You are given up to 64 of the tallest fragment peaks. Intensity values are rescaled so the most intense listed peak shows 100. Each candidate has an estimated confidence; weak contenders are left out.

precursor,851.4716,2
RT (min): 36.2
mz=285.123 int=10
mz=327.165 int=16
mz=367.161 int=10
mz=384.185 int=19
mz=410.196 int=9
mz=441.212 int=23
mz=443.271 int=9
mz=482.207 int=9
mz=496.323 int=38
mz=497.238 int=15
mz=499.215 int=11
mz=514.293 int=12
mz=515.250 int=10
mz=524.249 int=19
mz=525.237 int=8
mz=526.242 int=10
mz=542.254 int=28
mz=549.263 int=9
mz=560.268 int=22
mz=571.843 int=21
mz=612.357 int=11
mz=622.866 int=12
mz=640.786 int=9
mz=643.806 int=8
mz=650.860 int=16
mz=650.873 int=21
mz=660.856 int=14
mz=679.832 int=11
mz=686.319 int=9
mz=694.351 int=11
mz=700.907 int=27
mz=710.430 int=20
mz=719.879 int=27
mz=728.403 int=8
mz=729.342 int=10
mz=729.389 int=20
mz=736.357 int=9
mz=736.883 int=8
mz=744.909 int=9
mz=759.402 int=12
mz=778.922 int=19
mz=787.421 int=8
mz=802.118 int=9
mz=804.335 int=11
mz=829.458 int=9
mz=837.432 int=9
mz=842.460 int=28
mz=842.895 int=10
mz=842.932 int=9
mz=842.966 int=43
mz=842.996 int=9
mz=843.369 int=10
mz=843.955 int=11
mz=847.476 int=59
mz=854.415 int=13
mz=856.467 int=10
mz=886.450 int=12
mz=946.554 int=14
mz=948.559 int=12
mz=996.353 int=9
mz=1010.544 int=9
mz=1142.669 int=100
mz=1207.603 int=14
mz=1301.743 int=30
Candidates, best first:
1. SNSIGTPVVHVDHLVK (90%)
Modified residues: none
Chemical formula: C75H124N22O23
Bonds covered: 6 of 15
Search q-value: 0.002
Neutral mass: 1700.929 Da
Peak assignments: 384.185 b4-H2O; 441.212 b5-H2O; 496.323 y4; 542.254 b6-H2O; 560.268 b6; 571.843 y10^2+; 650.873 y12^2+; 710.430 y6; 719.879 b14-H2O^2+; 829.458 y7-H2O; 837.432 b9-H2O; 842.460 prec-H2O^2+; 842.966 prec-NH3^2+; 847.476 y7; 946.554 y8; 1142.669 y10

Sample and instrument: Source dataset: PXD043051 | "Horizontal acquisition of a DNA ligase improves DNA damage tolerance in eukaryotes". The material is from Adineta vaga. Sample details: material: whole animal soluble protein extract. Proteolysis: trypsin. Spectra from timsTOF Pro.